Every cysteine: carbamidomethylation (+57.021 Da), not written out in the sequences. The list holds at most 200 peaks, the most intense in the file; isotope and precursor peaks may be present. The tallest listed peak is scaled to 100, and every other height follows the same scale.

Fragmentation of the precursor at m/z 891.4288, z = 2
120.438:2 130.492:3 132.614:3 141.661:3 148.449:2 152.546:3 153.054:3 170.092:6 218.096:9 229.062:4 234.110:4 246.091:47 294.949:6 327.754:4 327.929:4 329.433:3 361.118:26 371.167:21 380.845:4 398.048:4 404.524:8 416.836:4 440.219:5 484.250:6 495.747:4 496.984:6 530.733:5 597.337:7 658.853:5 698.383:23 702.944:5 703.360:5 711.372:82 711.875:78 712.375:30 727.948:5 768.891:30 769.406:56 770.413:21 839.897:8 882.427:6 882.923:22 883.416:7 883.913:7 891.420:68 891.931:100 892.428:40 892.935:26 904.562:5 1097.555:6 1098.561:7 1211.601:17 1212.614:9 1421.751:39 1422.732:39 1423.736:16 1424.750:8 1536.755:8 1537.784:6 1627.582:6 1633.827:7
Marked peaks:
| m/z | ion |
|---|---|
| 234.110 | y2 +QS |
| 371.167 | y3 +H |
| 484.250 | y4 +L |
| 597.337 | y5 +L |
| 698.383 | y6 +T |
| 769.406 | y7 +A |
| 1097.555 | y10 +DNV |
| 1211.601 | y11 +N |
| 1421.751 | y13 +PL |
| 711.372 | y13++ |
| 1536.755 | y14 +D |
| 768.891 | y14++ |
| 246.091 | b2 +NM |
| 361.118 | b3 +D |
| 229.062 | b2-NH3 |
| 218.096 | a2 |
| 882.427 | precursor-H2O++ |
| 882.923 | precursor-NH3++ |
| 711.875 | y13++ isotope |
| 712.375 | y13++ 2nd isotope |
| 770.413 | y7 isotope |
| 1098.561 | y10 isotope |
| 1212.614 | y11 isotope |
Putative peptide: NMDPLNDNVATLLHQS 0.99
Modifications: none
Molecular formula: C74H120N22O27S
Calculated monoisotopic mass: 1780.8414 Da
Precursor error: +0.9 ppm
Share of listed intensity explained: 56%
Bond coverage: 10 of 15
Precursor neutral mass: 1780.843 Da

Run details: The material is from Homo sapiens. The experiment used HCD for fragmentation.